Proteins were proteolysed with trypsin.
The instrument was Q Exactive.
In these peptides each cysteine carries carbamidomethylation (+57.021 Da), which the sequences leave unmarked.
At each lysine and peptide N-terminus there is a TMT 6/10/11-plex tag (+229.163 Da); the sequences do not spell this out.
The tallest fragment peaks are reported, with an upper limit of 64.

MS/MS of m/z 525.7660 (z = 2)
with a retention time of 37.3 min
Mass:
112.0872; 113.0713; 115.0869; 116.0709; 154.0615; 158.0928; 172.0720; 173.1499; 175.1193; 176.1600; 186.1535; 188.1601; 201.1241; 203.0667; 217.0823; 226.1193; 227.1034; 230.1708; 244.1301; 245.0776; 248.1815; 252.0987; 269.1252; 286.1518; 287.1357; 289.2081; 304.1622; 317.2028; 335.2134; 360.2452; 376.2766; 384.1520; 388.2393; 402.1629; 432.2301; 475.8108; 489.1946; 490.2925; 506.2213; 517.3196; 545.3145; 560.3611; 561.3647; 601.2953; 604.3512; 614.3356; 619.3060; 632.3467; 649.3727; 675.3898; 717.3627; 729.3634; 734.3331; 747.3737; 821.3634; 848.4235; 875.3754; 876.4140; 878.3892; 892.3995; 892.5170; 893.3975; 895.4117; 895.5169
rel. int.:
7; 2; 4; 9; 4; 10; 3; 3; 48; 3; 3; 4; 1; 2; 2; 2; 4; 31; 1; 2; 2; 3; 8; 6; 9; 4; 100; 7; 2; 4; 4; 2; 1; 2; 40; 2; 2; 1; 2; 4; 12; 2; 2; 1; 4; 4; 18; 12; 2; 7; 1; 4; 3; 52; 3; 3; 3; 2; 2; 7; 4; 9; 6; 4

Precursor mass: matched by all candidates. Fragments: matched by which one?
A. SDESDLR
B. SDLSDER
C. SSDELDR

Answer: B, SDLSDER. A count of matched b and y ions gives 6 for A, 11 for B and 4 for C.

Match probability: 0.99
Fragment annotation: immonium R-NH3 112.0872 | y(1)-NH3 158.0928 | y(1) 175.1193 | internal LS 201.1241 | internal SD 203.0667 | internal DE-CO 217.0823 | cleaved tag 230.1708 | internal DE 245.0776 | y(2)-H2O 286.1518 | y(2)-NH3 287.1357 | a(1) 289.2081 | y(2) 304.1622 | b(1) 317.2028 | y(3)-NH3 402.1629 | b(2) 432.2301 | y(4)-NH3 489.1946 | y(4) 506.2213 | a(3) 517.3196 | b(3) 545.3145 | y(5)-H2O 601.2953 | a(4) 604.3512 | b(4)-H2O 614.3356 | y(5) 619.3060 | b(4) 632.3467 | b(5)-H2O 729.3634 | y(6) 734.3331 | b(5) 747.3737 | a(6) 848.4235 | b(6) 876.4140